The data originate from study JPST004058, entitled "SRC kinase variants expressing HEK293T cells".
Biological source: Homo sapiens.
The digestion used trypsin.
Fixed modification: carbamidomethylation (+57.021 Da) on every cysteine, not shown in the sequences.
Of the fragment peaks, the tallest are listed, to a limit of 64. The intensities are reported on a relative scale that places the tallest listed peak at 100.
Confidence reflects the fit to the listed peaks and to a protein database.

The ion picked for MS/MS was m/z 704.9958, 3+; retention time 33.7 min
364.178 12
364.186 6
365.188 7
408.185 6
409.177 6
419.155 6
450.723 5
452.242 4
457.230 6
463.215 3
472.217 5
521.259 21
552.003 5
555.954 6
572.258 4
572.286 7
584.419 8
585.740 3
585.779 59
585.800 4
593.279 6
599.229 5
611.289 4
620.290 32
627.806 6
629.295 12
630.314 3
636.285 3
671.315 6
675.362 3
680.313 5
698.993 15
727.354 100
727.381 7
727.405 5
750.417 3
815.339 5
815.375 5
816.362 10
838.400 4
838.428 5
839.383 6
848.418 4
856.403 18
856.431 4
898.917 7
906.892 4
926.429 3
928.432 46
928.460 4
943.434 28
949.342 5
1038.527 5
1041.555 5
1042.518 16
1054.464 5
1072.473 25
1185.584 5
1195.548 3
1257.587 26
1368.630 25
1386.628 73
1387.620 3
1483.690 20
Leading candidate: YRHDENILESEPIVY(ph)R
Confidence: confident
Chemical formula: C90H138N25O32P; Precursor error: -1.0 ppm; Share of listed intensity explained: 72%; Bond coverage: 10 of 15; From protein: Enhancer of mRNA-decapping protein 3 (EDC3, Q96F86); Protein positions: 244-259; Taxon: Homo sapiens; Neutral mass: 2111.966 Da; Order taken from the database: Y1-H3, E5-N6, I13-V14, Y15-R16
Marked peaks: y5 727.354, y5++ 364.178, y6 +E 856.403, y7 +S 943.434, y7++ 472.217, y8 +E 1072.473, y9++ +L 593.279, b3 +YRH 457.230, b4 +D 572.258, b6 +EN 815.339, b7 +I 928.432, b8++ +L 521.259, b9++ +E 585.779, b10 +S 1257.587, b10++ 629.295, b11 +E 1386.628, b12 +P 1483.690, b14++ +IV 848.418, y7-H2O++ 463.215, y8-H2O 1054.464, b10-H2O++ 620.290, b11-H2O 1368.630, p-H2O+++ 698.993, b11 M+1 1387.620